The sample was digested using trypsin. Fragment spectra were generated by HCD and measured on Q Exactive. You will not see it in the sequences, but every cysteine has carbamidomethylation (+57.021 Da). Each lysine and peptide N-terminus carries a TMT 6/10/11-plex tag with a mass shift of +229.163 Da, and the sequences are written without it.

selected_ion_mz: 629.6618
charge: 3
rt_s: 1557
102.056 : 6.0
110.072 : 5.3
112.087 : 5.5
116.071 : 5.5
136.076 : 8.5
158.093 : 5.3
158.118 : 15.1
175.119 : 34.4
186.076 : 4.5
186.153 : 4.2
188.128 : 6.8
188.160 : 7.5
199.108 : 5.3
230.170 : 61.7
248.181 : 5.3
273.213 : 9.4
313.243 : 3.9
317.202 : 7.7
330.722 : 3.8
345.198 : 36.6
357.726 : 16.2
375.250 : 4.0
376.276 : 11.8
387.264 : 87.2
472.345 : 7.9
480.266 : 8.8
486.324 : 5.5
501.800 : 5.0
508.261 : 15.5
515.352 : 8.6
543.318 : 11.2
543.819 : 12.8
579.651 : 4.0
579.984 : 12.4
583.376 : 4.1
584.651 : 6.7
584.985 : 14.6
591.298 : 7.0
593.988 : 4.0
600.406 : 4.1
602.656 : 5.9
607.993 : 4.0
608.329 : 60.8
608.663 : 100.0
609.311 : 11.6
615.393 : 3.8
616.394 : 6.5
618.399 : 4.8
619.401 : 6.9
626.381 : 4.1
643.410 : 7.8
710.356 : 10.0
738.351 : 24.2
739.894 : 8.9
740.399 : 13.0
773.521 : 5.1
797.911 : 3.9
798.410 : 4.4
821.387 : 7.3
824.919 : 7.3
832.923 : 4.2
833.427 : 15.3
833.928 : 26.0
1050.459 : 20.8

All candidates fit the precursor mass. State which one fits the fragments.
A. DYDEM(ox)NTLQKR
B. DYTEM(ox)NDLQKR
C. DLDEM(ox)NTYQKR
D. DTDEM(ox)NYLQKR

B, sequence DYTEM(ox)NDLQKR. Matches among the b and y ions: 6 for A, 9 for B, 3 for C and 5 for D.

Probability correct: 99%
Ions assigned: 102.056 imm. E, 112.087 imm. R-NH3, 136.076 imm. Y, 158.093 y1-NH3+, 175.119 y1+, 230.170 cleaved tag, 317.202 a1+, 330.722 y3++, 345.198 b1+, 387.264 y4++, 480.266 a2+, 501.800 y6++, 508.261 b2+, 515.352 y2-NH3+, 591.298 b3-H2O+, 608.329 p-CH4SO+++, 608.663 p-CH4SO+++ iso1, 609.311 b3+, 643.410 y3-NH3+, 710.356 a4+, 738.351 b4+, 773.521 y4+, 821.387 b5-CH4SO+, 1050.459 b7-CH4SO+